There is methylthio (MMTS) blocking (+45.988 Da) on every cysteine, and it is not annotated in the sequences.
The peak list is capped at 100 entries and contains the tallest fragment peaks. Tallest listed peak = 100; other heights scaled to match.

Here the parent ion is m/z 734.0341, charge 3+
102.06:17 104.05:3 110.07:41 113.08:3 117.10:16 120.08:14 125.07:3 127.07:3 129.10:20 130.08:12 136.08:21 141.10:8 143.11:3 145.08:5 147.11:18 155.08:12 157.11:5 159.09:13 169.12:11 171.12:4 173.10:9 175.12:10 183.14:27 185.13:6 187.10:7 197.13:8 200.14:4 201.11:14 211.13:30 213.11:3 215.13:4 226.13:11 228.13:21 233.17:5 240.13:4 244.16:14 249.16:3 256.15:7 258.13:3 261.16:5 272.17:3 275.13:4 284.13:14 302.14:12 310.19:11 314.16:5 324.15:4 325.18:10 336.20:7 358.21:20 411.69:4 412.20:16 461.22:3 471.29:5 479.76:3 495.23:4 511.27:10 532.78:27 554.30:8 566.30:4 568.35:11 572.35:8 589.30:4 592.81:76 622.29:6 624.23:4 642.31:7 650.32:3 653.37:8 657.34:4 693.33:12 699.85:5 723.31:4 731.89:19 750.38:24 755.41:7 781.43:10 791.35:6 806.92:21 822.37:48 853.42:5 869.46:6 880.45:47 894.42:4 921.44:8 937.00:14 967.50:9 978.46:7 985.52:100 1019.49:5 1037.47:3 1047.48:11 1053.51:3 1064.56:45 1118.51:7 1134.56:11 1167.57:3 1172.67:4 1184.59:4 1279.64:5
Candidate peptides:
- VVHGNDAEVGSAPWQVMLYK: near certain
Chemical formula: C99H150N26O29S
Monoisotopic mass: 2199.0783 Da
Precursor mass error: +1.0 ppm
Bond coverage: 12 of 19
Order not fixed by the main ion series: V1-H3, G4-D6, S11-A12, M17-Y19
Peak labels: 102.06 [immonium E]; 104.05 [immonium M]; 110.07 [immonium H]; 129.10 [y(1)-H2O]; 136.08 [immonium Y]; 147.11 [y(1)]; 159.09 [immonium W]; 336.20 [b(3)]; 411.69 [b(8)(2+)]; 412.20 [internal-PWQ]; 461.22 [b(9)(2+)]; 511.27 [internal-PWQV]; 532.78 [y(8)(2+)]; 554.30 [y(4)]; 622.29 [b(6)]; 642.31 [internal-PWQVM]; 653.37 [y(5)]; 693.33 [b(7)]; 781.43 [y(6)]; 822.37 [b(8)]; 921.44 [b(9)]; 967.50 [y(7)]; 978.46 [b(10)]; 1047.48 [b(11)-H2O]; 1064.56 [y(8)]; 1118.51 [b(12)-H2O]; 1279.64 [y(11)]

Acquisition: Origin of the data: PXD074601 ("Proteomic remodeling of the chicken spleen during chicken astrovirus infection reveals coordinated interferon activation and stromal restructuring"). Sample organism: Gallus gallus. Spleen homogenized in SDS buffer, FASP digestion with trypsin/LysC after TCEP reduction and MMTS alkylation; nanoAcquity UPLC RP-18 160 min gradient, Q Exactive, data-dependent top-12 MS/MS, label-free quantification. Sample conditions: strain: specific-pathogen-free White Leghorn; material: spleen; time: 4 days post-infection. The protein sample was treated with trypsin for digestion. Measurements were performed with Q Exactive as the instrument.